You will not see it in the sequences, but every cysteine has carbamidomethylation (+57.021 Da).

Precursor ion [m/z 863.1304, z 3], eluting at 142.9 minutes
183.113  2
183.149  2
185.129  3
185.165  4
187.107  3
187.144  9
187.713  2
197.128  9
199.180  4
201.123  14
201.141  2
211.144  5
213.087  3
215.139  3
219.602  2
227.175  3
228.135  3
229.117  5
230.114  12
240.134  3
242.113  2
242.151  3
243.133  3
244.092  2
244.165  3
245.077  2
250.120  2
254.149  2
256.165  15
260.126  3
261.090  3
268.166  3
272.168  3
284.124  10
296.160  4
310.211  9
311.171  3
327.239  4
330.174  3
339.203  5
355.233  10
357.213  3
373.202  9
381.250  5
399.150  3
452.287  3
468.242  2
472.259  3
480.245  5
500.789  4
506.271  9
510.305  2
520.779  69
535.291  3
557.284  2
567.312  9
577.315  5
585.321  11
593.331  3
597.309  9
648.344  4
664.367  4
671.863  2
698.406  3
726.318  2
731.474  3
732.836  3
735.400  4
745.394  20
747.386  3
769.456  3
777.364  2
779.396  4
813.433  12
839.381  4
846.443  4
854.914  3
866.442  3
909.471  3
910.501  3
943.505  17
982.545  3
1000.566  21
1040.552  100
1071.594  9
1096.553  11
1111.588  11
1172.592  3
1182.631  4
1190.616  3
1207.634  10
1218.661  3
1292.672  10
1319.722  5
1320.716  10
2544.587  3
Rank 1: AALVTELDPADPVLAAPPTPAAPFSR - 99%
Modifications: none
Molecular formula: C118H187N29O36
Intensity explained: 65%
Cleavages seen: 16 of 25
Protein: Serine/threonine-protein kinase LMTK1 (Aatk, Q80YE4)
Location: 1302-1327
Measured neutral mass: 2586.369 Da
Annotation:
y4	506.271
y5	577.315
y6	648.344
y7	745.394
y7++	373.202
y8	846.443
y9	943.505
y9++	472.259
y10	1040.552
y10++	520.779
y11	1111.588
y12	1182.631
b3	256.165
b4	355.233
b6	585.321
b7	698.406
b8	813.433
b11	1096.553
b13	1292.672
b6-H2O	567.312
a4	327.239
int. VT-H2O	183.113
int. AL	185.129
int. PV	197.128
int. VT	201.123
int. DP	213.087
int. EL-CO	215.139
int. LD	229.117
int. AAP	240.134
int. EL	243.133
int. DPA	284.124
int. PPT	296.160
int. PVL	310.211
int. PVLA	381.250
int. DPAD	399.150
int. PVLAA	452.287
int. PADPV	480.245
int. PADPVL	593.331

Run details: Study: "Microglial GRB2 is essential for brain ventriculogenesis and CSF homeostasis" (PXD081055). This sample is of Mus musculus origin. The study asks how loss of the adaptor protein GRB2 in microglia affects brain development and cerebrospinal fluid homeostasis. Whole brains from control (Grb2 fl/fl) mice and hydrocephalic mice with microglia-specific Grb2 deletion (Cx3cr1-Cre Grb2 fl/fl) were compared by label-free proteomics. Conditions of this sample: material: whole brain; genotype: wild type (Grb2 fl/fl control). The peptides result from digestion with trypsin. MS2 spectra: HCD, acquired on Q Exactive Plus.